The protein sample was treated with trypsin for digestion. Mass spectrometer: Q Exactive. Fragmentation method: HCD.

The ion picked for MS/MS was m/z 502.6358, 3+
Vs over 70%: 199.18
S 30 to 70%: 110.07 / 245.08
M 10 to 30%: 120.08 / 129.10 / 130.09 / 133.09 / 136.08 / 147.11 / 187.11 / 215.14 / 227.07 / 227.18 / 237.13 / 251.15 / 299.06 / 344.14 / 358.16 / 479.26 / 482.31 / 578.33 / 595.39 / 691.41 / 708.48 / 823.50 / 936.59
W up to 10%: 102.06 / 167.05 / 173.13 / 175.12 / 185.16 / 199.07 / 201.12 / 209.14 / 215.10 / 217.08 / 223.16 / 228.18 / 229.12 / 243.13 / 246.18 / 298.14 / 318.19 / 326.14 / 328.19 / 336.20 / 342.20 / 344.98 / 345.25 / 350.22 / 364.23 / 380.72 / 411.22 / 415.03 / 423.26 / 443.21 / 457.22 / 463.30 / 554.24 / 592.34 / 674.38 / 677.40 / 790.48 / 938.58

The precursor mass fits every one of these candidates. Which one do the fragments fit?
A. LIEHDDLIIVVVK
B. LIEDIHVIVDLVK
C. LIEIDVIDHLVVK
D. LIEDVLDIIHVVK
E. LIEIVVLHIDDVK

Answer: D

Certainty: very strong, 99%
Labelled peaks:
147.11,y(1)
246.18,y(2)
345.25,y(3)
173.13,y(3)^2
482.31,y(4)
595.39,y(5)
708.48,y(6)
823.50,y(7)
936.59,y(8)
227.18,b(2)
129.10,y(1)-H2O
130.09,y(1)-NH3
199.18,a(2)
326.14,internal EDV-H2O
328.19,internal DVL
336.20,internal HVV
342.20,internal LDI
344.14,internal EDV
350.22,internal IHV
358.16,internal IED
364.23,internal IIH
443.21,internal DVLD
463.30,internal IIHV
479.26,internal DIIH
102.06,immonium E
110.07,immonium H